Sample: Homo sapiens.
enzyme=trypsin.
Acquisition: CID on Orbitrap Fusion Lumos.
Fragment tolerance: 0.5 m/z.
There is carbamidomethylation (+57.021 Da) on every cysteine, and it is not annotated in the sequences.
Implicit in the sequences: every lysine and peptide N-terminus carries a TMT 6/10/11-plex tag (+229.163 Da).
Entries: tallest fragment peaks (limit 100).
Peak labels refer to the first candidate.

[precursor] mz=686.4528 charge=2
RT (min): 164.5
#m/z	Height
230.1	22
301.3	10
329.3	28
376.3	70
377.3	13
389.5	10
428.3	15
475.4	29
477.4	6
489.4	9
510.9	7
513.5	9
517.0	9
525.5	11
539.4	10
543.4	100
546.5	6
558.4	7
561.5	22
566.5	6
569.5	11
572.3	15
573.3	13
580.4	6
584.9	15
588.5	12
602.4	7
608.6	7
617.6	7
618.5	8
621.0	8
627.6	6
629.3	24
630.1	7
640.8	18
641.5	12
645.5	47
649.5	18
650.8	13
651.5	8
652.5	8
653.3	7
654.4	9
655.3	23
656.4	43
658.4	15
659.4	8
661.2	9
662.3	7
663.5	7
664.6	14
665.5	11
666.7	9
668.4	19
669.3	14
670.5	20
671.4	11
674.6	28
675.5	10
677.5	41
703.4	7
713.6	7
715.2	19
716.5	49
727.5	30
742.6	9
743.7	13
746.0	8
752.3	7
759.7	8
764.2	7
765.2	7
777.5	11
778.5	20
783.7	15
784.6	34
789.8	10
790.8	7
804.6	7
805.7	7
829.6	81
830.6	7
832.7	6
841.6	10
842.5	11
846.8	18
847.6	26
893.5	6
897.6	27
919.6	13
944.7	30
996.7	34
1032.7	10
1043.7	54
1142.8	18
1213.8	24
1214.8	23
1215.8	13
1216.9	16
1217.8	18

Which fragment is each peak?
301.3 -> a1, 329.3 -> b1, 376.3 -> y1, 377.3 -> y1 M+1, 428.3 -> b2, 475.4 -> y2, 543.4 -> b3, 588.5 -> y3, 645.5 -> y4, 656.4 -> b4, 677.5 -> parent-H2O²⁺, 716.5 -> y5, 727.5 -> b5, 784.6 -> b6, 829.6 -> y6, 830.6 -> y6 M+1, 897.6 -> b7, 944.7 -> y7, 996.7 -> b8, 1043.7 -> y8

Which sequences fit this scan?
VVDIAGLVK
Estimated probability: 0.99

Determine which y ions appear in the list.
y1, y2, y3, y4, y5, y6, y7 and y8.